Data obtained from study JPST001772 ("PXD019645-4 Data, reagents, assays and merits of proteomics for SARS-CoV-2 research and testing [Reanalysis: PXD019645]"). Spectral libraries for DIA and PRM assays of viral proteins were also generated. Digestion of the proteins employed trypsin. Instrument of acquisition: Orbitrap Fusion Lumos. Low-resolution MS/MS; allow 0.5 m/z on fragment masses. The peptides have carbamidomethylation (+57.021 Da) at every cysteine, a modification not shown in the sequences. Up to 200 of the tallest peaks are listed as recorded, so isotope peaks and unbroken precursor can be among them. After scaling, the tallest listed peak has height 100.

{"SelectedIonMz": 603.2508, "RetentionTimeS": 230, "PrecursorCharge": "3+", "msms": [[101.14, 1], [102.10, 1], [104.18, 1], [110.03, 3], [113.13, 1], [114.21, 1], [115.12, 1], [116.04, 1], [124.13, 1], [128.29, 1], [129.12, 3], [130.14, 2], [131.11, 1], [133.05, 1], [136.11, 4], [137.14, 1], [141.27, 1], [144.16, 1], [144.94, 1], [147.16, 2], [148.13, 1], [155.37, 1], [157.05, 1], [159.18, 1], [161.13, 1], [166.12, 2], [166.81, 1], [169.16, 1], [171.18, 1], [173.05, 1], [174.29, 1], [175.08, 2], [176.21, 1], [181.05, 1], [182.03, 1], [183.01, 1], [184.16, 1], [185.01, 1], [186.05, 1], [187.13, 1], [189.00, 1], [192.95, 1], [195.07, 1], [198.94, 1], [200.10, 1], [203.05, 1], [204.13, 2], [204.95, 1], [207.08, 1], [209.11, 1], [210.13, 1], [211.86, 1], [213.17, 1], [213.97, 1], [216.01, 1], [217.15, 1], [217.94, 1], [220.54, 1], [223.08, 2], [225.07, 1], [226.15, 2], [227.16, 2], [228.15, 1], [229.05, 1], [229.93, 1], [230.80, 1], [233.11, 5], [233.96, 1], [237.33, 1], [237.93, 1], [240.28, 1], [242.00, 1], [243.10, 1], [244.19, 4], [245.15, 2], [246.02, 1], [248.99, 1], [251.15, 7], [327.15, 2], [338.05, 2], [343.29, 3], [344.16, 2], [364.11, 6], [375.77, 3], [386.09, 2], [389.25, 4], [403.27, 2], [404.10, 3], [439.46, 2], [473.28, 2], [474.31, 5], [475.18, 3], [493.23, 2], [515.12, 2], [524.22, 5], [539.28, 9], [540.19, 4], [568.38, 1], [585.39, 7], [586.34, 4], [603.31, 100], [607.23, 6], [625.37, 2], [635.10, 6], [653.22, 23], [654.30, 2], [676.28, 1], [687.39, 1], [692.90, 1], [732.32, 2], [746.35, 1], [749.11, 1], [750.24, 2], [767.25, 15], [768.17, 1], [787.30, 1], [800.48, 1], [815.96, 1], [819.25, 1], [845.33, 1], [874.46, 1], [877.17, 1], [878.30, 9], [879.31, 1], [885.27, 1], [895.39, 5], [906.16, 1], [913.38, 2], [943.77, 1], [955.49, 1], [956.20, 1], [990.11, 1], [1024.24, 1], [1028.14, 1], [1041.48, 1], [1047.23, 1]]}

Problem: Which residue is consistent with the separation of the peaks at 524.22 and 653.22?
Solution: The difference is 129.00, which corresponds to glutamate (E), residue mass 129.04.

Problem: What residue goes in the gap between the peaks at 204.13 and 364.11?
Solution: A residue mass of 160.03, that of cysteine (C) with carbamidomethylation, matches the observed gap of 159.98.

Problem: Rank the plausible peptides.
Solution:
- IHSGEEPYQCNECGK	99%

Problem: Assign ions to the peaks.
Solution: immonium H (110.03), y(1)-H2O (129.12), immonium Y (136.11), y(1) (147.16), y(2) (204.13), a(2) (223.08), b(2)-H2O (233.11), b(2) (251.15), b(6)²⁺ (327.15), b(3) (338.05), y(3) (364.11), b(7)²⁺ (375.77), y(4) (493.23), b(5) (524.22), y(5) (607.23), b(6) (653.22), b(6)+i (654.30), b(7)-H2O (732.32), y(6) (767.25), y(6)+i (768.17), y(7)-NH3 (878.30), y(7)-NH3+i (879.31), b(8) (913.38)

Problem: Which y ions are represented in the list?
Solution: y1, y2, y3, y4, y5 and y6.

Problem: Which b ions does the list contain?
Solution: b2, b3, b5, b6, b7 and b8.